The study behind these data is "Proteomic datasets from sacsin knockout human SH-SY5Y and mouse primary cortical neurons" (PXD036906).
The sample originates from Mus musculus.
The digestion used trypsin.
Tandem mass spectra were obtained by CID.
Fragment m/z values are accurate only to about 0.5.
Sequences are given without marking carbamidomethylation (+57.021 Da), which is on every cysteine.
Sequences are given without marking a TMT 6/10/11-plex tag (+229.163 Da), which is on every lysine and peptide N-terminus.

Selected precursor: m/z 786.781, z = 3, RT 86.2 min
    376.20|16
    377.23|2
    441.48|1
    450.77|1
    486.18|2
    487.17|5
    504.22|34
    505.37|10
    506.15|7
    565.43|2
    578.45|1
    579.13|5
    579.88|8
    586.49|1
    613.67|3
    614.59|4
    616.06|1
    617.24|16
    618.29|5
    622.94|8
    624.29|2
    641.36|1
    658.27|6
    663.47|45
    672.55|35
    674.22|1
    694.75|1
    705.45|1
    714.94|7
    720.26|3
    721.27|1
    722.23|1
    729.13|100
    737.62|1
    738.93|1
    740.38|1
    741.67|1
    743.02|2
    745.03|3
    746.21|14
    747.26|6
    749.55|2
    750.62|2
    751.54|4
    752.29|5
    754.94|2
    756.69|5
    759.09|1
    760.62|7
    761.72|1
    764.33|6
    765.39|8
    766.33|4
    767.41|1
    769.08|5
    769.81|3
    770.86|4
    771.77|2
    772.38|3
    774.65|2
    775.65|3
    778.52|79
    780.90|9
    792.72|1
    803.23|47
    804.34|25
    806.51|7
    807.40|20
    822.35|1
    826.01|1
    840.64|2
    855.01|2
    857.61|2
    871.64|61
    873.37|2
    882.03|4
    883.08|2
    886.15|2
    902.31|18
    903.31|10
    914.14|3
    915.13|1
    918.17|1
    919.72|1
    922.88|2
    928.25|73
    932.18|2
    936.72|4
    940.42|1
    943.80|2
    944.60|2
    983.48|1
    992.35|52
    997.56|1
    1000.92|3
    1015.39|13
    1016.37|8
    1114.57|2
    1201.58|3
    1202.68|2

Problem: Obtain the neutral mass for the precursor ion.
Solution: 2357.321 Da, i.e. (m/z − 1.00728) × 3.

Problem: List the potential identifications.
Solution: LLCEHQFSVIVGELQK
Certainty: firm

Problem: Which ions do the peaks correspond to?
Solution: 376.20 -> y1; 504.22 -> y2; 617.24 -> y3; 746.21 -> y4; 803.23 -> y5; 902.31 -> y6; 1015.39 -> y7; 1201.58 -> y9; 807.40 -> y12 2+; 579.13 -> b7 2+; 622.94 -> b8 2+; 729.13 -> b10 2+; 778.52 -> b11 2+; 928.25 -> b14 2+; 487.17 -> y2-NH3; 672.55 -> b9 2+ or y15 3+; 871.64 -> y13 2+ or b13 2+; 992.35 -> b15 2+ or b6-H2O; 780.90 -> precursor-H2O 3+; 377.23 -> y1 13C; 505.37 -> y2 13C; 618.29 -> y3 13C; 747.26 -> y4 13C; 804.34 -> y5 13C; 903.31 -> y6 13C; 1016.37 -> y7 13C; 1202.68 -> y9 13C